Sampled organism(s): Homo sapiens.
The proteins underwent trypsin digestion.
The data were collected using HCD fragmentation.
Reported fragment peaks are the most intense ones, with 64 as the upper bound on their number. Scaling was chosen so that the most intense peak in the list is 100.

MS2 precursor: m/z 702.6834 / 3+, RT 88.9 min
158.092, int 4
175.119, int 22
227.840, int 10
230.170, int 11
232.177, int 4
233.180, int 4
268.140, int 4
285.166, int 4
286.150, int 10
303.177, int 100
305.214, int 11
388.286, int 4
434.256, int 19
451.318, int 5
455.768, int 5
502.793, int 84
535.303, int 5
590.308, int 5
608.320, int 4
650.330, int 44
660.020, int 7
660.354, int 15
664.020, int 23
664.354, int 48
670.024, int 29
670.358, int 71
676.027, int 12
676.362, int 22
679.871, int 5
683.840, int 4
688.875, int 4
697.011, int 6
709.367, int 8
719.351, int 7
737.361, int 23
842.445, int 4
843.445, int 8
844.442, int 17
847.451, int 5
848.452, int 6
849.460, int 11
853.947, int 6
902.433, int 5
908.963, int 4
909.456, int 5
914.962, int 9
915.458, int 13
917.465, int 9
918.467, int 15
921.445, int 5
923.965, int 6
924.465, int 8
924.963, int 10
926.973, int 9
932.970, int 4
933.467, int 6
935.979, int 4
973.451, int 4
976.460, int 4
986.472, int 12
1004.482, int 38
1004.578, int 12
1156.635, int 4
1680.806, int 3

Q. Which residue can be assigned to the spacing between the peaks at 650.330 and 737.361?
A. Peak-to-peak difference 87.031; matches serine (S), residue mass 87.032.

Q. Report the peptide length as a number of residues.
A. The peptide has 13 residues.

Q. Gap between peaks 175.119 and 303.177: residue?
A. The step is 128.058; glutamine (Q) has residue mass 128.059 and matches it.

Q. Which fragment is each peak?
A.
158.09  y1-NH3
175.12  y1
285.17  y2-H2O
286.15  y2-NH3
303.18  y2
305.21  whole tag
434.26  b1
502.79  y6^2
535.30  b2
650.33  b3
670.02  parent-H3PO4^3
679.87  y10-H3PO4^2
697.01  parent-NH3^3
709.37  a4
719.35  b4-H2O
737.36  b4
902.43  b11^2
921.45  b6
1004.48  b7-H3PO4
1004.58  y6

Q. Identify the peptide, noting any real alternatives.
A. {"[TMTpro]-ETDSPST[Phospho]PGK[TMTpro]DQR": "95%"}

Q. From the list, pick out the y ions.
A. y1, y2 and y6.

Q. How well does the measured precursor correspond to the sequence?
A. The m/z should be 702.6835 in theory, so the error is -0.2 ppm.